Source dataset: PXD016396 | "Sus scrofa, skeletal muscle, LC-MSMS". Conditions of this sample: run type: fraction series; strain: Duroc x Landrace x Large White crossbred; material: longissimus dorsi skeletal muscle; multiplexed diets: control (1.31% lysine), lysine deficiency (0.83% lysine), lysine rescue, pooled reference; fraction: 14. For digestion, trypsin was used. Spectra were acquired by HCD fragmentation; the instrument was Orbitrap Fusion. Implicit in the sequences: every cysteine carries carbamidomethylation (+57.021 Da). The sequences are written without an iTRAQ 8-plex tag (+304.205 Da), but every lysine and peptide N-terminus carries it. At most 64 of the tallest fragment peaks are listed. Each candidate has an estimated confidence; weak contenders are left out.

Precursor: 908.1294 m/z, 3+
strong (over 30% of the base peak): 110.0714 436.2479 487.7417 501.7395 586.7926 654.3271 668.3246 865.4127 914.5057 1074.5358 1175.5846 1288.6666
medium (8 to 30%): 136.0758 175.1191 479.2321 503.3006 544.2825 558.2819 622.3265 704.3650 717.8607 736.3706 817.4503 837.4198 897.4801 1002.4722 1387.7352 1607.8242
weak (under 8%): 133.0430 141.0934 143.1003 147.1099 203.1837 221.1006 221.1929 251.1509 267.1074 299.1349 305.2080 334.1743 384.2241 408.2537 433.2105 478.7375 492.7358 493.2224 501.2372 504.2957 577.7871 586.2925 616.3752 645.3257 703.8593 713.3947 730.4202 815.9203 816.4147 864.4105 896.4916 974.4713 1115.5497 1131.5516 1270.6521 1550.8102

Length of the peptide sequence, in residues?
21 residues.

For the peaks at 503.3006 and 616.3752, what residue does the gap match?
The separation is 113.0746, consistent with leucine or isoleucine (L/I) at residue mass 113.0841.

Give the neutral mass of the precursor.
The expression (m/z − 1.00728) × 3 evaluates to 2721.366 Da.

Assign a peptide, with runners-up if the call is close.
MWNEHLGYVLTCPSNLGTGLR
Est. probability: 99%
Other candidates: none

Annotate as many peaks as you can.
175.1191 -> y1, 503.3006 -> y5, 616.3752 -> y6, 730.4202 -> y7, 817.4503 -> y8, 914.5057 -> y9, 1074.5358 -> y10, 1175.5846 -> y11, 1288.6666 -> y12, 1387.7352 -> y13, 1550.8102 -> y14, 1607.8242 -> y15, 436.2479 -> b1, 622.3265 -> b2, 736.3706 -> b3, 865.4127 -> b4, 1002.4722 -> b5, 501.7395 -> b5^2, 1115.5497 -> b6, 558.2819 -> b6^2, 586.7926 -> b7^2, 668.3246 -> b8^2, 717.8607 -> b9^2, 713.3947 -> y7-NH3, 896.4916 -> y9-H2O, 897.4801 -> y9-NH3, 1270.6521 -> y12-H2O, 492.7358 -> b5-H2O^2, 493.2224 -> b5-NH3^2, 577.7871 -> b7-H2O^2, 815.9203 -> b11-H2O^2, 816.4147 -> b11-NH3^2, 408.2537 -> a1, 837.4198 -> a4, 251.1509 -> internal HL, 267.1074 -> internal EH, 299.1349 -> internal PSN, 334.1743 -> internal LGY, 110.0714 -> H immonium, 133.0430 -> C(cam) immonium, 136.0758 -> Y immonium

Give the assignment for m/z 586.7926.
m/z 586.7926 = b7^2; the first 7 residues (MWNEHLG), charge 2+.

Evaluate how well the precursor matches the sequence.
Referenced to the computed m/z of 908.1297, the error is -0.4 ppm.